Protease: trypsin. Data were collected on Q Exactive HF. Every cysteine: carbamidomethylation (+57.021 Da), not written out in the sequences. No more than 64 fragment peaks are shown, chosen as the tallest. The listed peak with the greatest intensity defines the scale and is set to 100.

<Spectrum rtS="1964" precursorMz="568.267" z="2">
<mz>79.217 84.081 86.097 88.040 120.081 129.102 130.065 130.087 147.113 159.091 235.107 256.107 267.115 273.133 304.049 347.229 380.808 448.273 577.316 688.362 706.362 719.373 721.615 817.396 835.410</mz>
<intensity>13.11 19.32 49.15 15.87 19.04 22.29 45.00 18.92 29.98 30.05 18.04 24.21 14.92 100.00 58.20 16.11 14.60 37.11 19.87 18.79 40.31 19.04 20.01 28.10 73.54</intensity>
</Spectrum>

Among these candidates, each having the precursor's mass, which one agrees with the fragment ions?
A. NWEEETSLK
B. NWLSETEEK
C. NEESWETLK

Answer: A
The matched b and y ions number 6 for A, 2 for B and 1 for C.

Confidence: secure, 99%
Peak identities:
mz,ion
147.113,y1
347.229,y3
448.273,y4
577.316,y5
706.362,y6
835.410,y7
129.102,y1-H2O
130.087,y1-NH3
688.362,y6-H2O
817.396,y7-H2O
273.133,a2
84.081,K-NH3 immonium
86.097,L/I immonium
159.091,W immonium